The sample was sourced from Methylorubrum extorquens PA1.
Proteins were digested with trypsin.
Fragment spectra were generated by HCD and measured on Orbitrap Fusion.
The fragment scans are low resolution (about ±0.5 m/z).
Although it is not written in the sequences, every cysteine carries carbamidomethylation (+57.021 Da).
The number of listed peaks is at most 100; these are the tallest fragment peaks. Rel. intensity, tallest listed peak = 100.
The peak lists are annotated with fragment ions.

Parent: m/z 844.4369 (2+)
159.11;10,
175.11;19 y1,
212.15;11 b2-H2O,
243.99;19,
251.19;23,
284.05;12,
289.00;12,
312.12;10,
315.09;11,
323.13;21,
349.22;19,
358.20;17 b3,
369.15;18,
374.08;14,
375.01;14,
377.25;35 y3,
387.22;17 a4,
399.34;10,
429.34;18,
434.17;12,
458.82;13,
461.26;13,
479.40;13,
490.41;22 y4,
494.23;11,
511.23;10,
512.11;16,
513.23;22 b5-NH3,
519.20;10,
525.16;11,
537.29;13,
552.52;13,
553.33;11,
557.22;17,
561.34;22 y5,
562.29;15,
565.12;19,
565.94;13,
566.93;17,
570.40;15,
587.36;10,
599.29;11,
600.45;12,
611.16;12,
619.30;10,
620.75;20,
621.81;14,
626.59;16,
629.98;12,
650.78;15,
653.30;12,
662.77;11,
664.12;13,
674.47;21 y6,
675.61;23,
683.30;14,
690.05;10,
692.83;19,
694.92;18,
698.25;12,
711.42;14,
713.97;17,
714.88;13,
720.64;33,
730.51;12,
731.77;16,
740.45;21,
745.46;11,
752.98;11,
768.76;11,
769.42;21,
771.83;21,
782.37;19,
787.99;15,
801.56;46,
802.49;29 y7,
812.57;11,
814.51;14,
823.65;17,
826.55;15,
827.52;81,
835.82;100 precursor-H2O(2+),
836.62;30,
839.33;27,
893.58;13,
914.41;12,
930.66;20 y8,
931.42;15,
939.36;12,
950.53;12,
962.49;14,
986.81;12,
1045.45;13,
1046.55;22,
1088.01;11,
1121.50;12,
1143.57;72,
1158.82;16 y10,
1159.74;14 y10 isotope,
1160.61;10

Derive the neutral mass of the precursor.
M = (m/z − 1.00728) × 2 = 1686.859 Da.

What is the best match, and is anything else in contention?
- QTQGDLDQQIAITTR 0.99

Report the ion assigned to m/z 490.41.
The identity of the m/z 490.41 peak is y4: the last 4 residues (ITTR), charge 1+.

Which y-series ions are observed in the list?
y1, y3, y4, y5, y6, y7, y8 and y10.

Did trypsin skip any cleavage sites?
No missed sites.

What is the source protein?
Efflux RND transporter periplasmic adaptor subunit (KEC54_15855, A0AAX3WBK0), residues 344 to 358.